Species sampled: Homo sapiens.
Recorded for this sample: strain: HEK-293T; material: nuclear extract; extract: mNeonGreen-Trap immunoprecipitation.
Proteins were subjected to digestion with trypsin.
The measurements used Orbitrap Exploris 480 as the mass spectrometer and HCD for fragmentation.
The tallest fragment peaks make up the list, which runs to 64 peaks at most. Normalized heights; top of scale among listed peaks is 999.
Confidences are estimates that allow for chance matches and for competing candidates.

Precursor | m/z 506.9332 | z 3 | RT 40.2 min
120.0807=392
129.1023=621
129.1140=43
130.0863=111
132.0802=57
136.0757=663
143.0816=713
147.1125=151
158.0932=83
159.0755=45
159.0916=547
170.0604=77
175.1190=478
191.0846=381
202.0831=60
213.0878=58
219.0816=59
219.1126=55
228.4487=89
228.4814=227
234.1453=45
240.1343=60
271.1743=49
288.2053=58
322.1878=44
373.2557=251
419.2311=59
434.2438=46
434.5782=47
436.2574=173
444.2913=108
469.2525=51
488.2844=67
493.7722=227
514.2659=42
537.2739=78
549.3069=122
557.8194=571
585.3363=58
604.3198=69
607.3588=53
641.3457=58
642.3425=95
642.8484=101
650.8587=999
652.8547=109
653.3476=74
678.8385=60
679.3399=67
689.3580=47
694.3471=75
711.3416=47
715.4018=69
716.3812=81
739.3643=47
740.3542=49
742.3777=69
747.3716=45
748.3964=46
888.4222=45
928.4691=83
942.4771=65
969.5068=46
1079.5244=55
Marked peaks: [(175.1190, "y1 +R"), (373.2557, "y3 +VV"), (488.2844, "y4 +D"), (715.4018, "y6 +NL"), (436.2574, "y7++ +R"), (493.7722, "y8++ +D"), (557.8194, "y9++ +K"), (650.8587, "y10++ +W"), (434.2438, "y10+++"), (716.3812, "y11++ +M"), (219.0816, "b2 +SM"), (158.0932, "y1-NH3"), (969.5068, "y8-NH3"), (549.3069, "y9-NH3++"), (642.3425, "y10-NH3++"), (191.0846, "a2"), (129.1140, "imm(R)"), (159.0916, "imm(W)"), (434.5782, "y10+++ iso1"), (642.8484, "y10-NH3++ iso1")]
Call: SMWKDRNLDVVR
ID confidence: secure, 99%
Modified residues: none | Chemical formula: C65H107N21O19S | Monoisotopic mass: 1517.7773 Da | Backbone bonds with an ion: 9 of 11 | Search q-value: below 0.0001 | Protein match: RNA-binding protein 42 (RBM42, Q9BTD8) | Neutral mass: 1517.778 Da